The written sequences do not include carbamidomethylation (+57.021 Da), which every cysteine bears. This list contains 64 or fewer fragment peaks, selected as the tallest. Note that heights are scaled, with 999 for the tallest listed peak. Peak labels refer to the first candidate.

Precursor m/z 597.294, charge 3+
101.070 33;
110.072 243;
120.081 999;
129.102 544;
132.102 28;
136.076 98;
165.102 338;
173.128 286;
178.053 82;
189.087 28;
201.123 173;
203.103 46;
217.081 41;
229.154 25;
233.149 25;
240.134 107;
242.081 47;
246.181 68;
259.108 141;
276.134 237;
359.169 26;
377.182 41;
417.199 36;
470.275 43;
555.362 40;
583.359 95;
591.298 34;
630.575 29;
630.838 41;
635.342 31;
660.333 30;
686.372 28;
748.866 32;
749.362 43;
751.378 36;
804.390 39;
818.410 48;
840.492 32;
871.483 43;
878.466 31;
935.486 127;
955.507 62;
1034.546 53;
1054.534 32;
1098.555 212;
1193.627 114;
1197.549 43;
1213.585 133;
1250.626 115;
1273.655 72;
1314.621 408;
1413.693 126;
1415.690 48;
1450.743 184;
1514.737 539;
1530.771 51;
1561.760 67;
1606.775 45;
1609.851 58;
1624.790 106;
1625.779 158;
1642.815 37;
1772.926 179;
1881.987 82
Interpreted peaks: y2 +KV 246.181; y5 +LM(+15.99)E 635.342; y7 +KD 878.466; y8 +G 935.486; y9 +Y 1098.555; y10 +D 1213.585; y11 +T 1314.621; y12 +V 1413.693; y13 +T 1514.737; y14 +Q 1642.815; b2 +FQ 276.134; b3 +T 377.182; y2-17 229.154; y6-64 686.372; y8-64 871.483; y9-64 1034.546; y11-64 1250.626; y13-64 1450.743; y13-18(2+) 748.866; y13-17(2+) 749.362; y14-18 1624.790; y14-17 1625.779; b2-17 259.108; b3-18 359.169; int TV-28 173.128; int TD-28 189.087; int TV 201.123; int TD 217.081; int TVTD 417.199; Q immonium 101.070; F immonium 120.081; Y immonium 136.076
Candidates:
1. FQTVTDYGKDLM(+15.99)EKV, probability 99%
Calculated mass: 1788.8604 Da
Matched intensity: 63%
Bonds covered: 10 of 14
Protein's organism: Homo sapiens
Observed mass: 1788.860 Da

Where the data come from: This one is from Homo sapiens. The sample: material: serum. The experiment did not involve protease digestion of the sample. Run on Q Exactive.